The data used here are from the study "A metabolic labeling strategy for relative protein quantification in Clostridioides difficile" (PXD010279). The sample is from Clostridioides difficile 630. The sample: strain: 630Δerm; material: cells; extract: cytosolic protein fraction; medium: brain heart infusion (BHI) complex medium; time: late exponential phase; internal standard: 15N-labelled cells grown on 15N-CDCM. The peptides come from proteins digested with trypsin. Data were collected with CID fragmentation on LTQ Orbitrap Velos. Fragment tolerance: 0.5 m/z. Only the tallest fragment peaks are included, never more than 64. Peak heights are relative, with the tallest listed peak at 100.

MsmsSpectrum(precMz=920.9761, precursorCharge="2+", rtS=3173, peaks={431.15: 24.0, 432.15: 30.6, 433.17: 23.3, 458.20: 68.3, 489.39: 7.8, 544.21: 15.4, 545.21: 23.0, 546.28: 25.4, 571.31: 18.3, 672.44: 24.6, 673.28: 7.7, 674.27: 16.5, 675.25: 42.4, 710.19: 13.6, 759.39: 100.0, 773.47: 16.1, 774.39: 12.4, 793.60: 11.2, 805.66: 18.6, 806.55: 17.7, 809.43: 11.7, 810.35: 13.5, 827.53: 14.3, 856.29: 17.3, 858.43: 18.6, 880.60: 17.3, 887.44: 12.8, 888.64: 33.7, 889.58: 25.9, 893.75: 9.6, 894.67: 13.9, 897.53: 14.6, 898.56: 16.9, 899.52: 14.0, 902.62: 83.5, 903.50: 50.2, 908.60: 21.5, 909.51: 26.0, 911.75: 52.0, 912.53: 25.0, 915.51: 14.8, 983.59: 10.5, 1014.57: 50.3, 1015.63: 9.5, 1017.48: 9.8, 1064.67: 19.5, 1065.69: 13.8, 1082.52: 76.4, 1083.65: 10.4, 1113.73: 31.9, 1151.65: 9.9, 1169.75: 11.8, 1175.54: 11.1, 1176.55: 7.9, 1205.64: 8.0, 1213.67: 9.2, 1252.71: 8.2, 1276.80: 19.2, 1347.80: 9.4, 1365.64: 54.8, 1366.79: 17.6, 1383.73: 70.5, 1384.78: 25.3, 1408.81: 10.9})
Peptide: VYNTSYVVGVSTLPEGR
Estimated probability: 0.99
Not ruled out: none
Elemental formula: C82H129N21O27 | Monoisotopic mass: 1839.9367 Da | Precursor mass error: +0.5 ppm | Explained intensity: 52% | Bonds covered: 9 of 16 | Source protein: Gnat family acetyltransferase (CD630_24760, Q182G3) | Position in protein: 68-84 | Order not shown by the fragments: V1-S5, P14-R17
Ions assigned: 458.20 (y4), 571.31 (y5), 672.44 (y6), 759.39 (y7), 858.43 (y8), 915.51 (y9), 1014.57 (y10), 1113.73 (y11), 1276.80 (y12), 827.53 (b7), 983.59 (b9), 1082.52 (b10), 1169.75 (b11), 1383.73 (b13), 897.53 (y9-18), 809.43 (b7-18), 810.35 (b7-17), 909.51 (b8-17), 1151.65 (b11-18), 1252.71 (b12-18), 1365.64 (b13-18), 911.75 (precursor-18^2), 673.28 (y6 isotope), 1015.63 (y10 isotope), 1083.65 (b10 isotope), 1366.79 (b13-18 isotope), 1384.78 (b13 isotope)